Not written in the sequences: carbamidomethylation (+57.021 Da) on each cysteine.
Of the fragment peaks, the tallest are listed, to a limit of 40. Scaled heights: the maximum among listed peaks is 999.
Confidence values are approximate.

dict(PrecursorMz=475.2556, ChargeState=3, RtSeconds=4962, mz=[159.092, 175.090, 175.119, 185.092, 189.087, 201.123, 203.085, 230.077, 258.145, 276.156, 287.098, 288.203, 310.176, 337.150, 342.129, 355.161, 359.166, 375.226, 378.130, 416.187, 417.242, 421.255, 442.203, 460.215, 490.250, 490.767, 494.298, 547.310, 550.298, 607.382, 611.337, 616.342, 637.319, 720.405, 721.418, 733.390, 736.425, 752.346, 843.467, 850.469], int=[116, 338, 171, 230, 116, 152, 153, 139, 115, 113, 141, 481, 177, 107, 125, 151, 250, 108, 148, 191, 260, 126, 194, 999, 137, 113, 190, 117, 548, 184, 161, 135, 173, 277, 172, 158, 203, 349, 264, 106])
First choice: AMAVAHNIVNDIR - almost certain, 99%
Modified residues: none; Calculated mass: 1422.7402 Da; Error: +3.4 ppm; Explained intensity: 22%; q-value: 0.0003; Species: Aquifex aeolicus; Neutral mass: 1422.745 Da; Order taken from the database: A1-M2, A3-A5, N7-I8, V9-D11
Peak labels: y1 = 175.119, y2 = 288.203, y5 = 616.342, y7 = 843.467, y8++ = 490.767, y11++ = 611.337, b2 = 203.085, a2 = 175.090

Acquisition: Derived from Aquifex aeolicus. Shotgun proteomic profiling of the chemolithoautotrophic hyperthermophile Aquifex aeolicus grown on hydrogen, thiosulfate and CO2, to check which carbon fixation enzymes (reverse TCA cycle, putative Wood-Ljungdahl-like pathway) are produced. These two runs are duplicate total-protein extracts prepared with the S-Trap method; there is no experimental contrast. Enzymatic digestion was performed using trypsin. Fragmentation was carried out by HCD, with Q Exactive as the instrument.